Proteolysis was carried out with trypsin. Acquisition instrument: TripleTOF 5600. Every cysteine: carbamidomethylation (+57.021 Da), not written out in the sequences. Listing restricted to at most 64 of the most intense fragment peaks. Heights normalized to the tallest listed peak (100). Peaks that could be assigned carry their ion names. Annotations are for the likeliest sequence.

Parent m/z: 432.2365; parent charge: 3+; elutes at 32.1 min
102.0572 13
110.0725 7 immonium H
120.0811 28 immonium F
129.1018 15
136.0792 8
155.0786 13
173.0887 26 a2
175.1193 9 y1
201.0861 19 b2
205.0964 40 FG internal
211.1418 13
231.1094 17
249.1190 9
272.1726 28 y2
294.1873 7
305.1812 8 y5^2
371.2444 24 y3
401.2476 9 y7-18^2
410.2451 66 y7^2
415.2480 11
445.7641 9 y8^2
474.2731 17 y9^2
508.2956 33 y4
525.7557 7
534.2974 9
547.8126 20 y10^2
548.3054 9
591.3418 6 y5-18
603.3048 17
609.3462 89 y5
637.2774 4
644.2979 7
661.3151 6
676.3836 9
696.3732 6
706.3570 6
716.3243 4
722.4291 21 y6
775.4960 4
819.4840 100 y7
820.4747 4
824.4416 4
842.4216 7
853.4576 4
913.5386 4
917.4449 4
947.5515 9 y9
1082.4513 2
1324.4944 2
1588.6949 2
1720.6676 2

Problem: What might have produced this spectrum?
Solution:
* AEFGAPLTHVPR (0.99)

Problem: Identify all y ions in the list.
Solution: y1, y2, y3, y4, y5, y6, y7, y8, y9 and y10.

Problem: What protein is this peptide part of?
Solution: Trans-1,2-dihydrobenzene-1,2-diol dehydrogenase (LOC122133932, A0A9Q9Z4B3), residues 152 to 163; number of other genes with the same peptide: 3.

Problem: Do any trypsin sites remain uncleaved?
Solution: None present.